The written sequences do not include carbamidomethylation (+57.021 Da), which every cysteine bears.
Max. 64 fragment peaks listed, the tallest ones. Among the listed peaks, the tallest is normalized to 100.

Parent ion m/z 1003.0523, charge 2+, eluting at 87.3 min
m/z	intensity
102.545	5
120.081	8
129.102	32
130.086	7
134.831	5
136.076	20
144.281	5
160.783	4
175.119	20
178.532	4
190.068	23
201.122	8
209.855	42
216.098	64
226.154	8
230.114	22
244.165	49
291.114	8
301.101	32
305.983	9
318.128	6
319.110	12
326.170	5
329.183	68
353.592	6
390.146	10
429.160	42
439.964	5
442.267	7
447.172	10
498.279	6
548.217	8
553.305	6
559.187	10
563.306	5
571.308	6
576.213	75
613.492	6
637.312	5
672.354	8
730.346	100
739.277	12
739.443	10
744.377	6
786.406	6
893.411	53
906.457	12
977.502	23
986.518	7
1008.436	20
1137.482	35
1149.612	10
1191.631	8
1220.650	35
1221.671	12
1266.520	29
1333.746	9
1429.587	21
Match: TNLIETIAYTANTNKIPK (99%)
Modifications: none; Matched intensity: 31%; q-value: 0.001; Source protein: Elongation factor G (EF-G) (fusA1, Q18CA6); Residues: 23-40; Measured neutral mass: 2004.090 Da; Order not shown by the fragments: T1-N2, Y9-A11, N12-I16, P17-K18
Ions assigned: 129.102 [y1-H2O], 130.086 [y1-NH3], 136.076 [Imm-Y], 216.098 [b2], 226.154 [y2-H2O], 244.165 [y2], 329.183 [b3], 442.267 [b4], 553.305 [b5-H2O], 571.308 [b5], 672.354 [b6], 1149.612 [y10], 1191.631 [b11], 1220.650 [y11], 1333.746 [y12]

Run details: Origin (species): Clostridioides difficile 630. Experimental condition: strain: 630; material: spores; extract: total spore proteins, urea 8 M. The proteins had been digested by trypsin. MS/MS on Q Exactive HF, fragmentation by HCD.